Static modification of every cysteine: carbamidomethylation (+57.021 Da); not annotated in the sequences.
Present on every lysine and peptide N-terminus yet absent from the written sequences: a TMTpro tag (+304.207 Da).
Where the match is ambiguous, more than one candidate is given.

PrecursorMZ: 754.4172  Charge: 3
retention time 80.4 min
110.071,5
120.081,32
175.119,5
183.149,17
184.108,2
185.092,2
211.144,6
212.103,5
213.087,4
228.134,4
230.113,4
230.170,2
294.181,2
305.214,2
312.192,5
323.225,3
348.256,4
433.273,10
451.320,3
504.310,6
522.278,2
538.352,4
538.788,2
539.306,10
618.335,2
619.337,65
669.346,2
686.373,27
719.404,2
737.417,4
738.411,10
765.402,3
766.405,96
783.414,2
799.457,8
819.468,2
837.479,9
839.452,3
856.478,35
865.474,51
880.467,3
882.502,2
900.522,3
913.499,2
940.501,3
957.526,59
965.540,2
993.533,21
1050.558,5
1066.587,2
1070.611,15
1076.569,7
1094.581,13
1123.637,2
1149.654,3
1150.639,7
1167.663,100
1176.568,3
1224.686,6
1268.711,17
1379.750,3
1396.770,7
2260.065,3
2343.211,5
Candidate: QADFVQTPITGIFGGHIR
Probability correct: 99%
Lower-ranked matches: none close
Modified residues: only the fixed ones
Chemical formula: C97[13C]7H162N26[15N]2O28
Calculated monoisotopic mass: 2260.2289 Da
Intensity explained: 90%
Bonds covered: 14 of 17
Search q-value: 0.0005
From protein: Ubiquitin carboxyl-terminal hydrolase 10 (Usp10, Q3KR59)
Protein positions: 590-607
Organism: Rattus norvegicus
Neutral mass: 2260.230 Da
Peak annotations:
110.071,5 <immonium H>
120.081,32 <immonium F>
175.119,5 <y1>
183.149,17 <internal PI-CO>
184.108,2 <?>
185.092,2 <?>
211.144,6 <internal PI>
212.103,5 <internal QT-H2O>
213.087,4 <?>
228.134,4 <internal VQ>
230.113,4 <internal QT>
230.170,2 <?>
294.181,2 <internal TPI-H2O>
305.214,2 <tag ion>
312.192,5 <internal TPI>
323.225,3 <?>
348.256,4 <?>
433.273,10 <b1>
451.320,3 <?>
504.310,6 <b2>
522.278,2 <y5-NH3>
538.352,4 <?>
538.788,2 <?>
539.306,10 <y5>
618.335,2 <?>
619.337,65 <b3>
669.346,2 <y6-NH3>
686.373,27 <y6>
719.404,2 <?>
737.417,4 <?>
738.411,10 <a4>
765.402,3 <?>
766.405,96 <b4>
783.414,2 <?>
799.457,8 <y7>
819.468,2 <?>
837.479,9 <a5>
839.452,3 <y8-NH3>
856.478,35 <y8>
865.474,51 <b5>
880.467,3 <?>
882.502,2 <?>
900.522,3 <?>
913.499,2 <?>
940.501,3 <y9-NH3>
957.526,59 <y9>
965.540,2 <a6>
993.533,21 <b6>
1050.558,5 <?>
1066.587,2 <a7>
1070.611,15 <y10>
1076.569,7 <b7-H2O>
1094.581,13 <b7>
1123.637,2 <?>
1149.654,3 <y11-H2O>
1150.639,7 <y11-NH3>
1167.663,100 <y11>
1176.568,3 <?>
1224.686,6 <?>
1268.711,17 <y12>
1379.750,3 <y13-NH3>
1396.770,7 <y13>
2260.065,3 <?>
2343.211,5 <?>

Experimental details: The sample material stems from Rattus norvegicus. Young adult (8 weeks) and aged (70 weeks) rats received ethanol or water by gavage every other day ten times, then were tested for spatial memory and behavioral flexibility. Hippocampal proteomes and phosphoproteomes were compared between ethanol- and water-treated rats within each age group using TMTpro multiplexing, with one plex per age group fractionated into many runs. Sample details: material: hippocampus; time: aged (70 weeks old at start); tmt mix: ethanol gavage and water gavage rats; fraction: 13. Proteins were subjected to digestion with trypsin. The data come from Q Exactive HF.